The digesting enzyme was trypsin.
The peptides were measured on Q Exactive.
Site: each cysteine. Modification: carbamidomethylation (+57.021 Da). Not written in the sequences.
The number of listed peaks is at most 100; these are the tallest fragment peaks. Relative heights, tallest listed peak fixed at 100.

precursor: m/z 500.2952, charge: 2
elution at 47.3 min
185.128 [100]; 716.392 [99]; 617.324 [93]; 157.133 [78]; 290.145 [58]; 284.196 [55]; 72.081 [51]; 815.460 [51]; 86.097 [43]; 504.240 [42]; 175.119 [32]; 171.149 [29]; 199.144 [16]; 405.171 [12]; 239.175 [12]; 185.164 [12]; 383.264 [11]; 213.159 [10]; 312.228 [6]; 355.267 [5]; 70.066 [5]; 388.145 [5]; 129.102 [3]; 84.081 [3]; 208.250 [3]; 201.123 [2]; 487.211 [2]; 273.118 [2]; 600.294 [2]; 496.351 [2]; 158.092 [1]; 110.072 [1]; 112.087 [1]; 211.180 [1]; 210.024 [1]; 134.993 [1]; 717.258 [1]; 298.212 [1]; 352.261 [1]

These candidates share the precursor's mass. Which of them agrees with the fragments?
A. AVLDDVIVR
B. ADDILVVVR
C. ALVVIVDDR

C

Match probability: 99%
Interpreted peaks: y1 175.119, y2 290.145, y3 405.171, y4 504.240, y5 617.324, y6 716.392, y7 815.460, b2 185.128, b3 284.196, b4 383.264, b5 496.351, y1-17 158.092, y2-17 273.118, y3-17 388.145, y4-17 487.211, y5-17 600.294, a2 157.133, a4 355.267, VV-28 internal 171.149, LV-28 internal 185.164, VV internal 199.144, LV internal 213.159, LVV internal 312.228, immonium V 72.081, immonium L/I 86.097, immonium R-17 112.087